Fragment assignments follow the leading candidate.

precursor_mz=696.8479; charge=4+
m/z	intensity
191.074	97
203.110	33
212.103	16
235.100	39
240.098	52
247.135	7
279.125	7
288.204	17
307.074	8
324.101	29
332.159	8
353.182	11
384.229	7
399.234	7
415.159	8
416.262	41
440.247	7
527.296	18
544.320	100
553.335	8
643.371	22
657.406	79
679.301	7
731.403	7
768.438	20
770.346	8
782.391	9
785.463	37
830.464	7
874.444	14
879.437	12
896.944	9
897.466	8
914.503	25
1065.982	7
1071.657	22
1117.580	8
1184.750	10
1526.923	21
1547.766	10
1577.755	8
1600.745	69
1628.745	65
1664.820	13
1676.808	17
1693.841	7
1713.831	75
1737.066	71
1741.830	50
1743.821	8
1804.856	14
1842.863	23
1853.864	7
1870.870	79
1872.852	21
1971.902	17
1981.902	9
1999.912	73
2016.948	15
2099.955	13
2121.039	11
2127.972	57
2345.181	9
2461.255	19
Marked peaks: nothing assigned
Rank 1: unknown
Observed mass: 2783.362 Da

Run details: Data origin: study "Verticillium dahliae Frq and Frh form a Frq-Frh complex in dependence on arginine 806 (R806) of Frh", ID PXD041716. Organism of origin: Verticillium dahliae JR2. Sample conditions: strain: JR2; material: mycelium; medium: simulated xylem medium; time: 2 days; extract: GFP pull-down eluate. For digestion, trypsin was used. MS instrument: Q Exactive HF. Fragments with a clear isotope pattern were recalculated as singly charged ions.